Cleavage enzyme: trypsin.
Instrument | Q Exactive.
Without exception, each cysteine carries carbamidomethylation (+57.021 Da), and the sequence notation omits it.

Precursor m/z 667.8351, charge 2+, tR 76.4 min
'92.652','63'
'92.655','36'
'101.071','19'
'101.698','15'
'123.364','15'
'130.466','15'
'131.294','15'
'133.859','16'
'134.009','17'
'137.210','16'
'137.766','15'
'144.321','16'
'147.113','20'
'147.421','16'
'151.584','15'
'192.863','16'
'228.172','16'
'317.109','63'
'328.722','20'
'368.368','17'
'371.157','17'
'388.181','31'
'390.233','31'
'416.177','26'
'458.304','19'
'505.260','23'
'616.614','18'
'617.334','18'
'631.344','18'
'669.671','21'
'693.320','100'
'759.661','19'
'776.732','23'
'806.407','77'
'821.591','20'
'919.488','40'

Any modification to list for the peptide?
No, none.

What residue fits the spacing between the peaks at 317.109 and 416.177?
The gap comes to 99.068. The residue that fits is valine (V), residue mass 99.068.

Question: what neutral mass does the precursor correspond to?
By the relation M = (m/z − 1.00728) × 2, M is 1333.656 Da.

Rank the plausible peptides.
SDNVLLGMDGSVK
Conf.: confident

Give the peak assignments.
693.320 y7; 806.407 y8; 317.109 b3; 919.488 y9; 388.181 a4; 390.233 y4; 416.177 b4; 505.260 y5; 147.113 y1; 228.172 y2-H2O

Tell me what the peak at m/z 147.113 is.
Assignment for m/z 147.113: y1, i.e. the last residue (K), charge 1+.